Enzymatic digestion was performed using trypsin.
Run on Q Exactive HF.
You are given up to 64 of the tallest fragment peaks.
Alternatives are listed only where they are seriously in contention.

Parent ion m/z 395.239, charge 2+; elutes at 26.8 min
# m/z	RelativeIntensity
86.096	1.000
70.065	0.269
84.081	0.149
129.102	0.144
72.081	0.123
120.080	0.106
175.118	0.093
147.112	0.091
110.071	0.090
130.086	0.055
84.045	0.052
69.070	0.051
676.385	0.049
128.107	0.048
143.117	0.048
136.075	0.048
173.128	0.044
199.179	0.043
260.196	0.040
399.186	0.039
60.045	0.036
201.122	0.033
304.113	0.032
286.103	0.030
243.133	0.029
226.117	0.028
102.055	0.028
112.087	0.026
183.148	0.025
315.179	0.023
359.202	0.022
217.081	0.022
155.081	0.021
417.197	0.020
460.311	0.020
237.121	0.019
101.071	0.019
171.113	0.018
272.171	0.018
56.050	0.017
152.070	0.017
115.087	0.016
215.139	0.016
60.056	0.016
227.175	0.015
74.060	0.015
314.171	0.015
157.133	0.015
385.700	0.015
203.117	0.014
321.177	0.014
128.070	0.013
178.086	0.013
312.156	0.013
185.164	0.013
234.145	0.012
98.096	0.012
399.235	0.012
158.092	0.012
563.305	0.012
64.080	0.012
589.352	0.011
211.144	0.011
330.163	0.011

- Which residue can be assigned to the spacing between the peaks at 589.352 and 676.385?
  Difference 87.033, in line with serine (S) (residue mass 87.032).

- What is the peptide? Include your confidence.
  ISESLIK
ID confidence: 95%
Other candidates: none

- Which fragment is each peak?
  147.11 (y1+) | 260.20 (y2+) | 460.31 (y4+) | 589.35 (y5+) | 676.39 (y6+) | 201.12 (b2+) | 330.16 (b3+) | 417.20 (b4+) | 129.10 (y1-H2O+) | 130.09 (y1-NH3+) | 312.16 (b3-H2O+) | 399.19 (b4-H2O+) | 173.13 (a2+) | 199.18 (int(LI-CO)) | 217.08 (int(SE)) | 227.18 (int(LI)) | 286.10 (int(SES-H2O)) | 304.11 (int(SES)) | 60.05 (Imm-S) | 84.05 (Imm-E-H2O) | 84.08 (Imm-K-NH3) | 86.10 (Imm-L/I) | 102.06 (Imm-E)

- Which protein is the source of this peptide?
  Chromatin structure-remodeling complex protein RSC3 (RSC3, Q06639), residues 831 to 837; number of other genes with the same peptide: 2.